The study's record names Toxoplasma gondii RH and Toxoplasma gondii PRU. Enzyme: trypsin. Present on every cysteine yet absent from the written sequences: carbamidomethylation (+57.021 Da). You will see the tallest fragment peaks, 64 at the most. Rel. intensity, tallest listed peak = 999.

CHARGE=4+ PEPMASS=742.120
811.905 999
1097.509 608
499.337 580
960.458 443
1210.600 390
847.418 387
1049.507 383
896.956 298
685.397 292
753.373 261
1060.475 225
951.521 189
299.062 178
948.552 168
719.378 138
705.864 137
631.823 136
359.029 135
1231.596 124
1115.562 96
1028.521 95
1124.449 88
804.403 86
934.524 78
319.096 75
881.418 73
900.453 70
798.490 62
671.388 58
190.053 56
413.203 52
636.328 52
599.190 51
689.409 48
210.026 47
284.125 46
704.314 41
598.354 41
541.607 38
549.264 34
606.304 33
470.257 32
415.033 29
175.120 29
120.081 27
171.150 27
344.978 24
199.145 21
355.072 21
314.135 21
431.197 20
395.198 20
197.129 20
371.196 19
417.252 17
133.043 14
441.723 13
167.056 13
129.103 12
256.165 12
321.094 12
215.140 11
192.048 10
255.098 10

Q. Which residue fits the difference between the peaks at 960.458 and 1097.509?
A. The step is 137.051; histidine (H) has residue mass 137.059 and matches it.

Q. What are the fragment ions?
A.
ion	m/z
y1	175.120
y4	499.337
y6	671.388
y8	960.458
y9	1097.509
y9++	549.264
y10	1210.600
y12++	705.864
y14++	811.905
y14+++	541.607
y15++	847.418
y16++	896.956
b2	199.145
b3	256.165
b5	470.257
b8	753.373
b9	900.453
b10	1060.475
a2	171.150
internal-PV	197.129
internal-PGE	284.125
internal-PDT	314.135
internal-VGVD	371.196
internal-PDTV	413.203
internal-PGEF	431.197
internal-PGEFCI	704.314
imm. F	120.081
imm. C(cam)	133.043

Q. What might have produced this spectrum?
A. VVGVDPGEFCIVAPDTVIHCEGDPVKR
Assignment confidence: 99%

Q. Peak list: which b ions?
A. b2, b3, b5, b8, b9 and b10.

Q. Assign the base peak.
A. m/z 811.905 represents y14++, namely the last 14 residues (PDTVIHCEGDPVKR), charge 2+.

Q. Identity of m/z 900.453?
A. mz=900.453; ion=b9; description=the first 9 residues (VVGVDPGEF), charge 1+